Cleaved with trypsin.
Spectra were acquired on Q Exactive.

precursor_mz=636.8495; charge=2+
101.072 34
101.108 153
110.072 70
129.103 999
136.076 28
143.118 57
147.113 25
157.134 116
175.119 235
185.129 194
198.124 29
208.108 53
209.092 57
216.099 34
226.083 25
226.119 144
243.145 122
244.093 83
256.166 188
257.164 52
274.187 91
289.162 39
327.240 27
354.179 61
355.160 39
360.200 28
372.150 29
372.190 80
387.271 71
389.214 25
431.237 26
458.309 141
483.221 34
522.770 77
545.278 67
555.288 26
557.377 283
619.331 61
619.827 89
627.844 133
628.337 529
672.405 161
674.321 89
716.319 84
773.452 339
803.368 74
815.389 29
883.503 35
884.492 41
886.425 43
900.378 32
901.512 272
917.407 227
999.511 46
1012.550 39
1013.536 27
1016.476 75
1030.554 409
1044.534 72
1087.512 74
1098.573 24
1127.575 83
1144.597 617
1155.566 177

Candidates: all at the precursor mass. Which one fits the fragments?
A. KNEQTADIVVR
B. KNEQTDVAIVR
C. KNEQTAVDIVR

B - KNEQTDVAIVR. Matched b and y ions per candidate: 11 for A, 17 for B and 13 for C.

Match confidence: 99%
Assigned peaks:
mz,ion
101.072,immonium Q
101.108,a(1)
157.134,internal-AI-CO
175.119,y(1)
185.129,internal-AI
216.099,internal-NE-CO
226.083,internal-NE-H2O
226.119,b(2)-NH3
243.145,b(2)
244.093,internal-NE
257.164,y(2)-NH3
274.187,y(2)
354.179,b(3)-H2O
355.160,b(3)-NH3
372.150,internal-NEQ
372.190,b(3)
387.271,y(3)
458.309,y(4)
483.221,b(4)-NH3
557.377,y(5)
627.844,p-H2O(2+)
628.337,p-NH3(2+)
672.405,y(6)
716.319,b(6)
773.452,y(7)
815.389,b(7)
883.503,y(8)-H2O
884.492,y(8)-NH3
886.425,b(8)
901.512,y(8)
999.511,b(9)
1012.550,y(9)-H2O
1013.536,y(9)-NH3
1030.554,y(9)
1098.573,b(10)
1127.575,y(10)-NH3
1144.597,y(10)